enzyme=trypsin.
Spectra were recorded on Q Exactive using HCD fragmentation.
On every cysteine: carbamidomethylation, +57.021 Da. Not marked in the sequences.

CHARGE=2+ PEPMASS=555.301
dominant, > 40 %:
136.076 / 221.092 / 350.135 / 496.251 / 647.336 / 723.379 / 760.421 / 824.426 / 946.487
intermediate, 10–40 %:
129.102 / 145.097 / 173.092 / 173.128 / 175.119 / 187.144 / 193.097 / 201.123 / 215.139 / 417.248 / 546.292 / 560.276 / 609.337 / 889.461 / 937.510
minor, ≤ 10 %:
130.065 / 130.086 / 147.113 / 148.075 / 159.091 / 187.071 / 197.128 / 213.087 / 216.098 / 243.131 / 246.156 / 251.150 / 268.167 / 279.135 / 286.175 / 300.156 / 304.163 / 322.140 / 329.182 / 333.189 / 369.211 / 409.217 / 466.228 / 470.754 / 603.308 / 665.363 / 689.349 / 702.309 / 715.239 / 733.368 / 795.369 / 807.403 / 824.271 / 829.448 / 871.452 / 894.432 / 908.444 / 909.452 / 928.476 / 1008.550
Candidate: TAITNISAYR
Assignment confidence: almost certain
PTMs: none | Chemical formula: C48H80N14O16 | Calculated monoisotopic mass: 1108.5877 Da | Share of listed intensity explained: 50% | Bonds covered: 8 of 9 | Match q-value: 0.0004 | Measured neutral mass: 1108.587 Da | Order taken from the database: A8-Y9
Assignments:
| m/z | ion |
|---|---|
| 824.426 | y7 |
| 136.076 | Imm-Y |
| 723.379 | y6 |
| 496.251 | y4 |
| 937.510 | y8 |
| 173.092 | b2 |
| 175.119 | y1 |
| 609.337 | y5 |
| 173.128 | int(IS-CO) |
| 546.292 | parent-H2O(2+) |
| 145.097 | a2 |
| 215.139 | int(IT) |
| 187.144 | int(IT-CO) |
| 201.123 | int(IS) |
| 329.182 | int(ITN) |
| 286.175 | b3 |
| 197.128 | int(IT-H2O) |
| 322.140 | int(SAY) |
| 409.217 | y3 |
| 216.098 | int(TN) |
| 268.167 | b3-H2O |
| 369.211 | b4-H2O |
| 1008.550 | y9 |
| 807.403 | y7-NH3 |
Apparently also in the isolation window: YGEITELER, 2+, precursor 555.28. Ions: b2 221.092, y2 304.163, b3 350.135, y3 417.248, y5 647.336, y6 760.421, y7 889.461, y8 946.487